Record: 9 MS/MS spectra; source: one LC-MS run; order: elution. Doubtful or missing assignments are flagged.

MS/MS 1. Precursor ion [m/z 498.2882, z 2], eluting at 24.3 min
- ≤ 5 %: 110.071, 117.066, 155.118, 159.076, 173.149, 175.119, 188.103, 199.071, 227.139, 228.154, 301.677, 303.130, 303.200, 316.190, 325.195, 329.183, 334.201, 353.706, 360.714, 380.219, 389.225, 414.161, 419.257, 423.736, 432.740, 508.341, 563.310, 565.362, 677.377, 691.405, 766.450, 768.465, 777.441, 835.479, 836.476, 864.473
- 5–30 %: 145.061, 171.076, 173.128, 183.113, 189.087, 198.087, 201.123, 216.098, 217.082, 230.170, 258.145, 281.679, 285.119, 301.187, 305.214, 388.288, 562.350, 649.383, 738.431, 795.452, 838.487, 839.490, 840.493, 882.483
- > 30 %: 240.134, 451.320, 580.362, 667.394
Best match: ISGASEK[+304.2071] 99%
Source protein: Glutamate dehydrogenase 1, mitochondrial (Glud1, P26443); Location: 497-503
Explained peaks: y1 = 451.320, y3 = 667.394, y2 = 580.362, b3-H2O = 240.134, a2 = 173.128, y5 = 795.452, internal-SGA = 216.098, y6 = 882.483, internal-SG = 145.061, y2-H2O = 562.350, b3 = 258.145, intact tag = 305.214, b2 = 201.123, internal-SE = 217.082, y4 = 738.431, internal-SE-CO = 189.087, b2-H2O = 183.113, y3-H2O = 649.383, a4 = 301.187, internal-SGA-H2O = 198.087, internal-SE-H2O = 199.071, internal-SGAS = 303.130, internal-AS = 159.076, y6-H2O = 864.473, b4 = 329.183, y4-H2O^2+ = 360.714, y5-H2O^2+ = 389.225, internal-SG-CO = 117.066, y6-H2O^2+ = 432.740, y5-H2O = 777.441

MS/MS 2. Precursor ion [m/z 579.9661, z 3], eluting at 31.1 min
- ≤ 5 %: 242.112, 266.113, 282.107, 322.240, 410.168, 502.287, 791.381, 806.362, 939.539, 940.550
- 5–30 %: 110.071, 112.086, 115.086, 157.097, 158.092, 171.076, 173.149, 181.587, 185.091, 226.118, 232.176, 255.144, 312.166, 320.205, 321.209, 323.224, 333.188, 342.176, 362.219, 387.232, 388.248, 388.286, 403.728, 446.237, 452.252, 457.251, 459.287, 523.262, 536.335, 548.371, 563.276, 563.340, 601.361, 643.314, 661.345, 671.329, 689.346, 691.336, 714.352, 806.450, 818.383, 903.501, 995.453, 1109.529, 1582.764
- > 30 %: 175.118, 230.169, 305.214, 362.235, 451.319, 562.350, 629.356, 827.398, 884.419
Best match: [+304.2071]-GPP[+15.9949]GPQGP[+15.9949]AGEQGPR 75%
Explained peaks: b4 = 629.356, b1 = 362.235, y8 = 827.398, y9 = 884.419, intact tag = 305.214, y1 = 175.118, y6 = 643.314, y7 = 714.352, a4 = 601.361, y10-NH3 = 995.453, y1-NH3 = 158.092, y4 = 457.251, y2-NH3 = 255.144, y3-NH3 = 312.166, y11 = 1109.529, b2 = 459.287, Imm-R-NH3 = 112.086, internal-GP[+15.9949]A = 242.112

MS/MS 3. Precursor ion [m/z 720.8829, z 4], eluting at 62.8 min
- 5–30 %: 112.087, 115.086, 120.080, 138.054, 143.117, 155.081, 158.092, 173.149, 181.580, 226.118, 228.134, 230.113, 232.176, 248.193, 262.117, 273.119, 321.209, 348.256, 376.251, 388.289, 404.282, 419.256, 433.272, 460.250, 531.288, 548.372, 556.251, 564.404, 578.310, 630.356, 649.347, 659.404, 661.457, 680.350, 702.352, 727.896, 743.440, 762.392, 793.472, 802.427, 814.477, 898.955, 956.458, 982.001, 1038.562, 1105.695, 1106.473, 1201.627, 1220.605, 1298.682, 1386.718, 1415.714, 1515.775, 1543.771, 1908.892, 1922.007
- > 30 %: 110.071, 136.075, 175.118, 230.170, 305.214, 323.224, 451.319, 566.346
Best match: [+304.2071]-VTQSYARSTAVMSMVGYIIGLGDR as its M+1 isotope 90%
Source protein: Serine/threonine-protein kinase SMG1 (Smg1, Q8BKX6); Location: 2311-2334
Explained peaks: y1 = 175.118, intact tag = 305.214, Imm-Y = 136.075, y1-NH3 = 158.092, y7 = 743.440, y6 = 630.356, y2-NH3 = 273.119, y4 = 460.250, b1 = 404.282, internal-GLG = 228.134, b20-H2O^2+ = 1201.627, Imm-R-NH3 = 112.087

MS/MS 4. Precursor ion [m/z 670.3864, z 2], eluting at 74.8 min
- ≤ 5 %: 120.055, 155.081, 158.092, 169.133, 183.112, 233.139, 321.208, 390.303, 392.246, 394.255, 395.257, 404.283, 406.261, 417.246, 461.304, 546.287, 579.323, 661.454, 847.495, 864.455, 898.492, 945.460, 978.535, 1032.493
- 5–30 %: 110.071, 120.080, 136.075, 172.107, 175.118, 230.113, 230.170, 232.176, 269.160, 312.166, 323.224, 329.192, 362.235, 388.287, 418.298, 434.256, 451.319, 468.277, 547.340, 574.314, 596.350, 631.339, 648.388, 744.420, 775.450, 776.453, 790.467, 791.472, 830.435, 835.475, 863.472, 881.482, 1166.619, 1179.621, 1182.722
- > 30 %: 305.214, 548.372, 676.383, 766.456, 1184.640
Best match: [+304.2071]-GPN[+0.9840]GLPGLPGR 99%
Source protein: Collagen, type IX, alpha 3 (Col9a3, A2ACT7); Location: 327-337
Explained peaks: y8 = 766.456, intact tag = 305.214, y3-NH3 = 312.166, y1 = 175.118, y6 = 596.350, b3 = 574.314, y3 = 329.192, b1 = 362.235, b5 = 744.420, b4 = 631.339, y9 = 881.482, y9-NH3 = 864.455, y10 = 978.535, b7 = 898.492, y6-NH3 = 579.323, y1-NH3 = 158.092

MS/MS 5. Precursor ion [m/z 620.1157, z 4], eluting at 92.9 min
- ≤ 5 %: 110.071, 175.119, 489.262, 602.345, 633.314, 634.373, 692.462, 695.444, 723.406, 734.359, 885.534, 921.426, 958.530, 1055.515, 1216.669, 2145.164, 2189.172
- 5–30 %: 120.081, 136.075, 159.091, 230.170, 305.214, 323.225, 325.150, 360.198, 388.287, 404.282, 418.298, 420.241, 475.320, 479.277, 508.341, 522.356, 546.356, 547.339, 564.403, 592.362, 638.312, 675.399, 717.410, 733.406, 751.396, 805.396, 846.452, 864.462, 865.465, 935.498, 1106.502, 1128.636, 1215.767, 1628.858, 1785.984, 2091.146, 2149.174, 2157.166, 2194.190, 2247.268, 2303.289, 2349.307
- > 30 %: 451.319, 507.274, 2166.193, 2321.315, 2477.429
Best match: [+304.2071]-LEGELALADK[+304.2071]DVAAK[+304.2071] with a sodium ion in place of a proton (+21.982 Da) (unlocalised) 40%
Explained peaks: prec = 2477.429, y1 = 451.319, b11 = 1785.984, b4 = 733.406, intact tag = 305.214, b1 = 418.298, y2 = 522.356, b2 = 547.339, b9 = 1216.669, y4 = 692.462

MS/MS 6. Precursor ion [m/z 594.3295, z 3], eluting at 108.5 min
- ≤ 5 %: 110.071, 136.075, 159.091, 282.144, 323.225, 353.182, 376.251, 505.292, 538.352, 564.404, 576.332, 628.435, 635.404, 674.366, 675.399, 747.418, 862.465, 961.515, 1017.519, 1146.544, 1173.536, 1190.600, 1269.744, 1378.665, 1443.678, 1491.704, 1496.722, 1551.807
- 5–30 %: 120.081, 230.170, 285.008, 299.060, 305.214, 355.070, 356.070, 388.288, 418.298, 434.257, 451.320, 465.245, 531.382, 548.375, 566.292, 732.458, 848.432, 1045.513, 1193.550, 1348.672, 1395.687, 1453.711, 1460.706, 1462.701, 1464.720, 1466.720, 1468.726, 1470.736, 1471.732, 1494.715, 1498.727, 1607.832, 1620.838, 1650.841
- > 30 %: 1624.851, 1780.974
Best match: [+304.2071]-EAFLEEVWK[+304.2071] plus a sodium ion in place of a proton (+21.982 Da), site not determined 30%; [+304.2071]-EQQGDARGSPK[+304.2071] 5%
The evidence is split between these peptides.
Explained peaks for the leading candidate: prec = 1780.974, y1 = 451.320, intact tag = 305.214, Imm-F = 120.081, b1 = 434.257, b6 = 1045.513, Imm-W = 159.091, a6 = 1017.519, y8^2+ = 674.366, b2 = 505.292

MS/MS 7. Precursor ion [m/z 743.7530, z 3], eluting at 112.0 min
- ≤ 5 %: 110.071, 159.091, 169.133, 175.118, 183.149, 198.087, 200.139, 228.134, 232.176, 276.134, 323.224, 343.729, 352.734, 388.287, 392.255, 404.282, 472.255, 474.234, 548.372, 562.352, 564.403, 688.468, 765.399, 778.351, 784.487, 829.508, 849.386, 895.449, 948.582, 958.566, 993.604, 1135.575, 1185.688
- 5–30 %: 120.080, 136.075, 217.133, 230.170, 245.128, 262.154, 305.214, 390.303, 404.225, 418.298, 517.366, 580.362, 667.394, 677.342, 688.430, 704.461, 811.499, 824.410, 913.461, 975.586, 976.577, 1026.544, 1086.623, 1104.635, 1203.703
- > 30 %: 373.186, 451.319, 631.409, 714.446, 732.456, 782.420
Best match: [+304.2071]-IVNTPFQVLMN[+0.9840]SEK[+304.2071] 99%
Source protein: Transmembrane 9 superfamily member 4 (Tm9sf4, Q8BH24); Location: 85-98
Explained peaks: b4 = 732.456, y4 = 782.420, internal-PFQ = 373.186, y1 = 451.319, b3 = 631.409, b4-H2O = 714.446, b1 = 418.298, y3 = 667.394, y5 = 913.461, b2 = 517.366, b6 = 976.577, y2 = 580.362, b7 = 1104.635, b7-H2O = 1086.623, b8 = 1203.703, Imm-F = 120.080, internal-PF-CO = 217.133, intact tag = 305.214, internal-PF = 245.128, a1 = 390.303, a4 = 704.461, y6 = 1026.544, b5-H2O = 811.499, y5-H2O = 895.449, internal-FQ = 276.134, b5 = 829.508, b6-H2O = 958.566, internal-QV = 228.134, a6 = 948.582, internal-QV-CO = 200.139, internal-PFQV = 472.255, internal-TPFQ = 474.234, y2-H2O = 562.352, b8-H2O = 1185.688, y4-NH3 = 765.399

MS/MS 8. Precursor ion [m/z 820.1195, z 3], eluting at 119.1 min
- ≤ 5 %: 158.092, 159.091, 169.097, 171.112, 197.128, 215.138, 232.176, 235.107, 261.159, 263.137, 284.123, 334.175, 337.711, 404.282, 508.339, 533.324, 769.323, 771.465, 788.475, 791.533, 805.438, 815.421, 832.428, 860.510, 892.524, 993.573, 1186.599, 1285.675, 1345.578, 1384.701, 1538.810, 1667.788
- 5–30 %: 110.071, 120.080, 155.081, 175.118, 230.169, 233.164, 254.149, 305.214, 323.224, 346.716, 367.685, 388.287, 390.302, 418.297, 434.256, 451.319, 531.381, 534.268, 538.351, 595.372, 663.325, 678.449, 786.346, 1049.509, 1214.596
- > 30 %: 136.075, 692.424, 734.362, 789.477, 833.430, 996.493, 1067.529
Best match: [+304.2071]-EN[+0.9840]NAVYAFLGLTAPPGSK[+304.2071] 50%; [+304.2071]-ENN[+0.9840]AVYAFLGLTAPPGSK[+304.2071] 45%
These differ only in where the modification sits.
Source protein: Adapter Sh3bgrl (Sh3bgrl, Q9JJU8); Location: 87-104
Explained peaks for the leading candidate: b5 = 833.430, y5 = 789.477, b7 = 1067.529, Imm-Y = 136.075, b6 = 996.493, y4 = 692.424, b4 = 734.362, Imm-F = 120.080, y1 = 451.319, b3 = 663.325, y3 = 595.372, b8 = 1214.596, intact tag = 305.214, y4^2+ = 346.716, b1 = 434.256, y2 = 538.351, internal-FL-CO = 233.164, internal-PG = 155.081, b5-H2O = 815.421, y6 = 860.510, internal-YA = 235.107, b10 = 1384.701, internal-LT-H2O = 197.128, internal-LT = 215.138, a8 = 1186.599, internal-AP = 169.097, internal-VY = 263.137, y4-H2O^2+ = 337.711, internal-AV = 171.112, internal-AVY = 334.175, internal-FL = 261.159, a5 = 805.438, y5-H2O = 771.465

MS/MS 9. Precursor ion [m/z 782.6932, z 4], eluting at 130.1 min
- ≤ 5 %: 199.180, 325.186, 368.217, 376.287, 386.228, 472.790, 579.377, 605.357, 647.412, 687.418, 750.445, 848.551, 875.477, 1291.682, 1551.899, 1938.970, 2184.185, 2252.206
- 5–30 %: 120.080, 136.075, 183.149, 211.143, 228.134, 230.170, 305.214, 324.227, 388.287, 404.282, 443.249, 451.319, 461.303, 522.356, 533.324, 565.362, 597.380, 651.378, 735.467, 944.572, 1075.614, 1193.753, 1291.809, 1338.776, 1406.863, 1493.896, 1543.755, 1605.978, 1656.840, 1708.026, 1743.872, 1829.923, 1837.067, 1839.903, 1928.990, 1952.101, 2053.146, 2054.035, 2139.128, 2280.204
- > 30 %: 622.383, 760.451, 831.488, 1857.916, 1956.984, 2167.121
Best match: [+304.2071]-VELNALMTDETISNVPILILGNK[+304.2071] with a sodium ion in place of a proton (+21.982 Da) (unlocalised) 90%
Source protein: Small COPII coat GTPase SAR1A (Sar1a, P36536); Location: 113-135
Explained peaks: b14 = 1857.916, b5 = 831.488, b15 = 1956.984, y3 = 622.383, b17 = 2167.121, b4 = 760.451, y1 = 451.319, a15 = 1928.990, b6 = 944.572, y4 = 735.467, b2 = 533.324, b14-H2O = 1839.903, y2 = 565.362, b18 = 2280.204, internal-PI = 211.143, b1 = 404.282, b16 = 2054.035, b13 = 1743.872, intact tag = 305.214, internal-PI-CO = 183.149, y16 = 2053.146, internal-PIL = 324.227, a17 = 2139.128, internal-LN = 228.134, b7 = 1075.614, b12 = 1656.840, b11 = 1543.755, a14 = 1829.923, y14 = 1837.067, y15 = 1952.101, b15-H2O = 1938.970, b9 = 1291.682, y5 = 848.551, a18 = 2252.206, y3-NH3 = 605.357, a1 = 376.287, y17 = 2184.185

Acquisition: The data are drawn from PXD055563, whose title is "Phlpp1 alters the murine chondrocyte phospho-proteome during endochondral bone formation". Sampled organism(s): Mus musculus. Sample conditions: material: chondrocytes; extract: total protein (unenriched); fraction: 03. The peptides result from digestion with trypsin. The experiment used Orbitrap Fusion Lumos as its mass spectrometer.